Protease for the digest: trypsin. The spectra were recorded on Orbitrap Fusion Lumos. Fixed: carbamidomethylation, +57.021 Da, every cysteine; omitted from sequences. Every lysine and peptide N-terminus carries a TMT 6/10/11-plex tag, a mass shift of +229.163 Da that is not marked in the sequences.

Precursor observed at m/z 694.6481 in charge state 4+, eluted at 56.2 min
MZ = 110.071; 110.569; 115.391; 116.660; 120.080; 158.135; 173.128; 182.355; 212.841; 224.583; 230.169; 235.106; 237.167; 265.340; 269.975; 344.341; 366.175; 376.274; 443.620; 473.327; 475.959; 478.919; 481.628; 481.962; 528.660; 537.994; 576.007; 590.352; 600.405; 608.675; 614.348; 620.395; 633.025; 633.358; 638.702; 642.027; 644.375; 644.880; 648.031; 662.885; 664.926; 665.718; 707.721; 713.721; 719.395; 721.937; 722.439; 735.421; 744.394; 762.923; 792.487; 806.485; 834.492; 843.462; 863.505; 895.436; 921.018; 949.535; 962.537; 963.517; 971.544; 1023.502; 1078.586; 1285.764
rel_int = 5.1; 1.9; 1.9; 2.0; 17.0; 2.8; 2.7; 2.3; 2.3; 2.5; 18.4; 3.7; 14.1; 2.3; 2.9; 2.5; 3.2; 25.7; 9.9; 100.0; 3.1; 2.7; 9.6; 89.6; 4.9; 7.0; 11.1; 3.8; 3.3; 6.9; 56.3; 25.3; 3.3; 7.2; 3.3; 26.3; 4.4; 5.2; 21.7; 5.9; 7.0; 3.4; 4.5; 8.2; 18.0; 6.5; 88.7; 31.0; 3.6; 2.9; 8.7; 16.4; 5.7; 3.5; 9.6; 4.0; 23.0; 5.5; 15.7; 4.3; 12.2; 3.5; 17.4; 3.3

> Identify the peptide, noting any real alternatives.
1. GKKPTEDPANDTVDFPK - very strong

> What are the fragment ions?
376.274 is y1, 473.327 is y2, 237.167 is y2^2+, 620.395 is y3, 735.421 is y4, 834.492 is y5, 600.405 is b5^2+, 664.926 is b6^2+, 443.620 is b6^3+, 722.439 is b7^2+, 481.962 is b7^3+, 806.485 is b9^2+, 537.994 is b9^3+, 863.505 is b10^2+, 576.007 is b10^3+, 921.018 is b11^2+, 614.348 is b11^3+, 971.544 is b12^2+, 648.031 is b12^3+, 1078.586 is b14^2+, 719.395 is b14^3+, 962.537 is b12-18^2+, 120.080 is immonium F, 230.169 is whole tag

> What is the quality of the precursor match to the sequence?
Theoretical m/z 694.6479; mass error +0.3 ppm.

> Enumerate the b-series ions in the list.
b5, b6, b7, b9, b10, b11, b12 and b14.

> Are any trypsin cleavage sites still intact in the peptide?
Missed after K2; count 1.

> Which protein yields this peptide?
Catenin delta 1 (CTNND1, A0ABI8A0H2), residues 632 to 648.